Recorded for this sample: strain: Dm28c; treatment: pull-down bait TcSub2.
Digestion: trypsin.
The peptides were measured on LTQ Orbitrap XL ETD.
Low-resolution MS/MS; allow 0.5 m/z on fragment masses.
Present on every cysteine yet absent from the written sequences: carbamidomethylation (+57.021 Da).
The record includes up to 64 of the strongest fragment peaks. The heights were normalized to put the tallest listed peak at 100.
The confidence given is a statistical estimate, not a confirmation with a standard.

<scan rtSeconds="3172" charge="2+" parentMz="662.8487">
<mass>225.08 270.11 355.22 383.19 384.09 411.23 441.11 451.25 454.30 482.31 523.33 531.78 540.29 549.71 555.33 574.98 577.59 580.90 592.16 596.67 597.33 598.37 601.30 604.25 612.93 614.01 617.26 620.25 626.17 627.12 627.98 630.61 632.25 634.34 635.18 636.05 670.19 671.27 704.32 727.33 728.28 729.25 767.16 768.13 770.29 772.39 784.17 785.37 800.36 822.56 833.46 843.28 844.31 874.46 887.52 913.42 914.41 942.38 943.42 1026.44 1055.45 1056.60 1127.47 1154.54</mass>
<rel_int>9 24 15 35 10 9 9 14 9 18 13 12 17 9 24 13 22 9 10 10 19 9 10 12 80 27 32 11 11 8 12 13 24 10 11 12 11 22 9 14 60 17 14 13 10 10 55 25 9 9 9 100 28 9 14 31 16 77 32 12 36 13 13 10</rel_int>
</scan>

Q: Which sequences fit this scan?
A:
#1 VAVIVDGGYFER	99%

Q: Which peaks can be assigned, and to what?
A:
270.11,b3
355.22,a4
383.19,b4
384.09,b4 isotope
451.25,y3
454.30,a5
482.31,b5
597.33,b6
598.37,b6 isotope
671.27,y5
728.28,y6
729.25,y6 isotope
843.28,y7
844.31,y7 isotope
874.46,b9
942.38,y8
943.42,y8 isotope
1055.45,y9
1056.60,y9 isotope
1154.54,y10

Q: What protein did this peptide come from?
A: CCHC-type domain-containing protein (TCDM_07576, V5DA56), residues 276 to 287.

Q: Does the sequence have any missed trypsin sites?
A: No missed cleavages.